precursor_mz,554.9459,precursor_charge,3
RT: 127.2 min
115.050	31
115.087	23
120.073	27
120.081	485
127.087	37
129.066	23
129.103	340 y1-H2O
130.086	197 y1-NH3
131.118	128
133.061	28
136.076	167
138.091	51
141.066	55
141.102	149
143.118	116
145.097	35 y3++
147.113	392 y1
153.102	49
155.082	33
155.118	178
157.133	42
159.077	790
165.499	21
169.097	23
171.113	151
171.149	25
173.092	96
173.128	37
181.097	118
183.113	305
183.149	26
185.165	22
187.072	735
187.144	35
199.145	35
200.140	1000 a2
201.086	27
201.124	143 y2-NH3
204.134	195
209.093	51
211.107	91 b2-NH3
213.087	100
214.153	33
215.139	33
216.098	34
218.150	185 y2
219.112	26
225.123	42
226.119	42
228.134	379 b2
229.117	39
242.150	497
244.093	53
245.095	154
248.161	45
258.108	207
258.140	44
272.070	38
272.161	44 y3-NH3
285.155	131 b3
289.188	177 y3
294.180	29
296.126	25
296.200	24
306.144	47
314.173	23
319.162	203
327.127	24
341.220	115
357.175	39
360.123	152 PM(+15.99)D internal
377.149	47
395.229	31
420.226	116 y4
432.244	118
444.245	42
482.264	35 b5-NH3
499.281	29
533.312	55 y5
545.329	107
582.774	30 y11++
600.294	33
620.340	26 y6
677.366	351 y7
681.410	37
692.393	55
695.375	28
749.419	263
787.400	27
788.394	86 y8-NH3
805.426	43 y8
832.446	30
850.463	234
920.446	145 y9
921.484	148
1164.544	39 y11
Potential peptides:
  NLGLTPM(+15.99)DQGSLMAAK, probability 0.99
Modifications: oxidation on M7; Chemical formula: C69H119N19O24S2; Precursor mass error: +2.5 ppm; Share of listed intensity explained: 36%; Bond coverage: 12 of 15; Residues the ladder does not order: N1-L2, L4-T5, P6-M7

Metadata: The sample was obtained from Homo sapiens. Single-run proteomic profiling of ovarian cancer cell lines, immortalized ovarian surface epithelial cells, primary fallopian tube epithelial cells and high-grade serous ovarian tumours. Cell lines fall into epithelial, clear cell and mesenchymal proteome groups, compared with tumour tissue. Conditions of this sample: material: cell line; strain: CAOV3. Protein digestion was performed with trypsin. The experiment used HCD for fragmentation.